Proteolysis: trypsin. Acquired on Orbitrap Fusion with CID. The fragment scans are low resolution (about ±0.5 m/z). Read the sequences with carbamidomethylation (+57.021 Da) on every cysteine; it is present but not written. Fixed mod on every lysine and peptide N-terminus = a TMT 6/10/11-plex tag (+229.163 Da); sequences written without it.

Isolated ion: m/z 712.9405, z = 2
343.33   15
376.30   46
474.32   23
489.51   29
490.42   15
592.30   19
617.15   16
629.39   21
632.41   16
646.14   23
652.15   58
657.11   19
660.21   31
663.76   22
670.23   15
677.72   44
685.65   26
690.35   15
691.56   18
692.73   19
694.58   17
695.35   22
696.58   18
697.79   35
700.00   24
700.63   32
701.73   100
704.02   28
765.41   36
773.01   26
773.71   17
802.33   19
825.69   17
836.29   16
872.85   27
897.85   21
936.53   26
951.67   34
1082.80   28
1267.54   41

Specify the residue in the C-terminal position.
It is lysine (K).

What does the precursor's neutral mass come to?
In daltons, 1423.866, from (m/z − 1.00728) × 2.

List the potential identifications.
1. LMWLYLK (0.99)

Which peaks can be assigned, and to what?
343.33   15 [b1]
376.30   46 [y1]
474.32   23 [b2]
489.51   29 [y2]
490.42   15 [none]
592.30   19 [none]
617.15   16 [none]
629.39   21 [none]
632.41   16 [a3]
646.14   23 [none]
652.15   58 [y3]
657.11   19 [none]
660.21   31 [b3]
663.76   22 [none]
670.23   15 [none]
677.72   44 [none]
685.65   26 [none]
690.35   15 [none]
691.56   18 [none]
692.73   19 [none]
694.58   17 [none]
695.35   22 [none]
696.58   18 [none]
697.79   35 [none]
700.00   24 [none]
700.63   32 [none]
701.73   100 [none]
704.02   28 [parent-H2O++]
765.41   36 [y4]
773.01   26 [none]
773.71   17 [b4]
802.33   19 [none]
825.69   17 [none]
836.29   16 [none]
872.85   27 [none]
897.85   21 [none]
936.53   26 [b5]
951.67   34 [y5]
1082.80   28 [y6]
1267.54   41 [none]

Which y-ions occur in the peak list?
y1, y2, y3, y4, y5 and y6.

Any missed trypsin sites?
None were missed.

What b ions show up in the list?
b1, b2, b3, b4 and b5.